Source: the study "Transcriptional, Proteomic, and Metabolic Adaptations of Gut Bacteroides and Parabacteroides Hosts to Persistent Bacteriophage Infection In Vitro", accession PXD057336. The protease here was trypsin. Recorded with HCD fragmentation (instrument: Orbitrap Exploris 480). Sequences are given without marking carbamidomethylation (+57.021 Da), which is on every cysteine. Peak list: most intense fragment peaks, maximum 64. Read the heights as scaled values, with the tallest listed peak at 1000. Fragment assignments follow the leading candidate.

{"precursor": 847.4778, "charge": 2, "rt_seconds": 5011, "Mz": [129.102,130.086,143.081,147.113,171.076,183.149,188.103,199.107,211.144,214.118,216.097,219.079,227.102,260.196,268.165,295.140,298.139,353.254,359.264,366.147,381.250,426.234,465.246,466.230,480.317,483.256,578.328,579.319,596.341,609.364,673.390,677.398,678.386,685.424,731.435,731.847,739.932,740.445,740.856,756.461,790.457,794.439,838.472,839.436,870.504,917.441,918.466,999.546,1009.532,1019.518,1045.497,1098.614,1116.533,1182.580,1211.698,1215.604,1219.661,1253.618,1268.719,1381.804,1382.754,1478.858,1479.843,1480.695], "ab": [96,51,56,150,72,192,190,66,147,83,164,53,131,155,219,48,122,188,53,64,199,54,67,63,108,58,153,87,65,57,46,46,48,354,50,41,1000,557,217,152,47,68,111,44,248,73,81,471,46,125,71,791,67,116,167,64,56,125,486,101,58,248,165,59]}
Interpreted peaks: {"y1-H2O": 129.102, "y1-NH3": 130.086, "y1": 147.113, "internal PL-CO": 183.149, "a2": 188.103, "internal TP": 199.107, "internal PL": 211.144, "b2": 216.097, "y2": 260.196, "internal PLG": 268.165, "b3-H2O": 295.140, "y3": 359.264, "internal PLGI": 381.250, "b4": 426.234, "b5-H2O": 465.246, "b5-NH3": 466.230, "internal PLGIV": 480.317, "b5": 483.256, "b6-H2O": 578.328, "b6": 596.341, "internal PLGIVE": 609.364, "b7-H2O": 677.398, "b7-NH3": 678.386, "y6": 685.424, "y14^2": 739.932, "y7": 756.461, "y15^2": 790.457, "parent-H2O^2": 838.472, "y8": 870.504, "y9": 999.546, "b10": 1009.532, "y10": 1098.614, "y11": 1211.698, "y12": 1268.719, "y13": 1381.804, "y14": 1478.858}
Suggested sequence: NTPLGIVENAPTQVLK
Match confidence: 99%
Modified residues: none | Share of listed intensity explained: 69% | Bonds covered: 13 of 15 | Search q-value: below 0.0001 | Measured neutral mass: 1692.941 Da | Order taken from the database: P11-Q13
Probable co-eluting peptide: VNPEAYTNMANDILK, charge 2, m/z 846.92; its peaks: b2 214.118, y6 673.390, y8 918.466, y9 1019.518, y10 1182.580, y11 1253.618